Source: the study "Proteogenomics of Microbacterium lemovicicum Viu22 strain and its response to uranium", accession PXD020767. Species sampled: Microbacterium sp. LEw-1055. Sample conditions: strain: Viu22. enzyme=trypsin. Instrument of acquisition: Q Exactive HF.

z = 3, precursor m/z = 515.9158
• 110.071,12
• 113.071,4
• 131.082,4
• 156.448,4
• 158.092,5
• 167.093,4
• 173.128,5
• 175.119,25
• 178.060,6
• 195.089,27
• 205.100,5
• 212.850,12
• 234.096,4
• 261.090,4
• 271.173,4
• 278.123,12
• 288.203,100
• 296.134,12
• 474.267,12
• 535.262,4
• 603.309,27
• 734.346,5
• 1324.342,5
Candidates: {"GHTVASASTMEADLR": 0.99}
Mods: none | Monoisotopic mass: 1544.7253 Da | Precursor error: +0.2 ppm | Bond coverage: 7 of 14 | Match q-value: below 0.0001 | Precursor neutral mass: 1544.726 Da | Residues the ladder does not order: G1-H2, V4-T9, A12-D13
Peak labels:
y1	175.12
y2	288.20
y4	474.27
y5	603.31
y6	734.35
b2	195.09
b3	296.13
y1-NH3	158.09
y2-NH3	271.17
b3-H2O	278.12
b6-H2O	535.26
a2	167.09
int ME	261.09
H immonium	110.07